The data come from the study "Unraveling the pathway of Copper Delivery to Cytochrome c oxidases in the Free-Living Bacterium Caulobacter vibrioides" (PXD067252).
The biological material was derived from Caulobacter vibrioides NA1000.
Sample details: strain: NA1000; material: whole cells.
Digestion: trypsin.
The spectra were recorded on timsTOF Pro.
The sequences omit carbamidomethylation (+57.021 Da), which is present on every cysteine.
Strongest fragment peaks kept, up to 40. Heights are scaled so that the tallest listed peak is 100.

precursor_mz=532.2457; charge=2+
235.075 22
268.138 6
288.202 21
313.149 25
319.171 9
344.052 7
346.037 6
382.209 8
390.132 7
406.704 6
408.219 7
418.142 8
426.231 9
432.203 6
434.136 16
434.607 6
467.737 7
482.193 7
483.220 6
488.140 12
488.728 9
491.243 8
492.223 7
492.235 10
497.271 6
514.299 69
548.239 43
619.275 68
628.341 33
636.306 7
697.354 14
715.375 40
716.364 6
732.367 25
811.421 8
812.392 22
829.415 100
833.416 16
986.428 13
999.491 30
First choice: SM(+15.99)NSNPELR [99%]
Calculated monoisotopic mass: 1062.4764 Da
Precursor mass error: +0.4 ppm
Cleavages seen: 6 of 8
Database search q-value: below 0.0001
Source protein: Uncharacterized protein (CCNA_00111, A0A0H3C3T1)
Protein's organism: Caulobacter vibrioides
Measured neutral mass: 1062.477 Da
Stretches of unproven order: P6-E7, L8-R9
Marked peaks:
235.075	b2
288.202	y2
406.704	y7-NH3++
418.142	b4-H2O
488.728	y8++
497.271	y4-NH3
514.299	y4
628.341	y5
697.354	y6-H2O
715.375	y6
812.392	y7-NH3
829.415	y7